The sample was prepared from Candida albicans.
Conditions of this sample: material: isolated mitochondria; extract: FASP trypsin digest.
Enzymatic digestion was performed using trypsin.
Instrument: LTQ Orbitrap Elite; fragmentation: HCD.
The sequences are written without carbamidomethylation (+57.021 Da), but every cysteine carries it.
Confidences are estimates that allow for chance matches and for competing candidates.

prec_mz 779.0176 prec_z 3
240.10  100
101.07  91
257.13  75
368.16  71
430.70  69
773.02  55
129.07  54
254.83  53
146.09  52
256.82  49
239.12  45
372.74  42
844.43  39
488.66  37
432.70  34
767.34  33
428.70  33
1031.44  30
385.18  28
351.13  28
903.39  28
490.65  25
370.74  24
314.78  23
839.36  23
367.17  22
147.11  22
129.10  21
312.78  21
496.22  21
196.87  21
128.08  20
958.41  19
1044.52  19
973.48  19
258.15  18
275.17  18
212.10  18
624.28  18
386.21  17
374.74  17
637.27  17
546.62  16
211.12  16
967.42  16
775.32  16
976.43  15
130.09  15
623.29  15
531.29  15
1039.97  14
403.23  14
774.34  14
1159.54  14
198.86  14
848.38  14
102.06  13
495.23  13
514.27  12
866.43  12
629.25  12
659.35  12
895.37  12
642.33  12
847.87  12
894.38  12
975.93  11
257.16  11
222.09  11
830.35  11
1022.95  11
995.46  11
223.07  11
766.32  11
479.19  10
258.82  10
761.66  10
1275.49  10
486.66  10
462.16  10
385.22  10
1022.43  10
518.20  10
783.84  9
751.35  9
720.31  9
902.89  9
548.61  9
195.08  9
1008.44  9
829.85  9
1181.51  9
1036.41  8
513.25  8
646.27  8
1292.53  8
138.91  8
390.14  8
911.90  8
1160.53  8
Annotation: 240.10 [b2-NH3]; 101.07 [a1]; 257.13 [b2]; 368.16 [b3-NH3]; 773.02 [p-H2O 3+]; 239.12 [b2-H2O]; 844.43 [y7]; 1031.44 [y17-NH3 2+]; 385.18 [b3]; 903.39 [y15-NH3 2+]; 839.36 [y14-NH3 2+]; 367.17 [b3-H2O]; 147.11 [y1]; 129.10 [y1-H2O]; 496.22 [b4-NH3]; 1044.52 [y9]; 973.48 [y8]; 258.15 [y2-NH3]; 275.17 [y2]; 624.28 [b5-NH3]; 386.21 [y3-NH3]; 967.42 [y16-NH3 2+]; 775.32 [y13-NH3 2+]; 976.43 [y16 2+ iso1]; 130.09 [y1-NH3]; 623.29 [b5-H2O]; 531.29 [y4]; 1039.97 [y17 2+]; 403.23 [y3]; 848.38 [y14 2+ iso1]; 102.06 [E immonium]; 495.23 [b4-H2O]; 514.27 [y4-NH3]; 659.35 [y5]; 642.33 [y5-NH3]; 847.87 [y14 2+]; 975.93 [y16 2+]; 257.16 [y2-H2O]; 385.22 [y3-H2O]; 783.84 [y13 2+]; 751.35 [b6-H2O]; 902.89 [y15-H2O 2+]; 1008.44 [b8-H2O]; 1181.51 [y10]; 513.25 [b4]; 1292.53 [y11-NH3]; 911.90 [y15 2+]
Proposed peptide: QQQQQQQEQDAEGQQQQQK + a sodium ion in place of a proton (+21.982 Da) (site open)
Reliability: 90%
From protein: Ras-related protein RSR1 (RSR1, P52498)